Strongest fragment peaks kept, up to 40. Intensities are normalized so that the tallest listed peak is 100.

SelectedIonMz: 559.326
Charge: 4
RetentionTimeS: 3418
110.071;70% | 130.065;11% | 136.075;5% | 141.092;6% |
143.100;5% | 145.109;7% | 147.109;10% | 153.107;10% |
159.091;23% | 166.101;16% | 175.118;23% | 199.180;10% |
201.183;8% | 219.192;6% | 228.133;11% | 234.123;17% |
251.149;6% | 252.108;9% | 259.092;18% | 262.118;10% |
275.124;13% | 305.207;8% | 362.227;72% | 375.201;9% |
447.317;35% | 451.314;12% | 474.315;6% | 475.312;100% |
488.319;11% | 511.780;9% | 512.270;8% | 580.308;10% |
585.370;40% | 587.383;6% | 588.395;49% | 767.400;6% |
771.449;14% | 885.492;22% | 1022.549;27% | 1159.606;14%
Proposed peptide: [iTRAQ8plex]-GLLINFIHHNWPSLLR
Certainty: 0.99
PTMs: an iTRAQ 8-plex tag on the N-terminus | Molecular formula: C99[13C]7H164N29[15N]O23 | Theoretical neutral mass: 2233.2791 Da | Cleavages seen: 11 of 15 | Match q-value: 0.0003 | Neutral mass: 2233.275 Da | Order taken from the database: N5-I7, S13-L15
What each peak is: y1 = 175.12; y4 = 488.32; y5 = 585.37; y6 = 771.45; y7 = 885.49; y8 = 1022.55; y8^2+ = 511.78; y9 = 1159.61; y9^2+ = 580.31; y12^2+ = 767.40; b1 = 362.23; b2 = 475.31; b3 = 588.40; a2 = 447.32; IN internal = 228.13; NF-28 internal = 234.12; IH internal = 251.15; HN internal = 252.11; NF internal = 262.12; HH internal = 275.12; INF internal = 375.20; imm. H = 110.07; imm. W = 159.09

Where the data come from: Protein cleavage by trypsin. Measured on Q Exactive.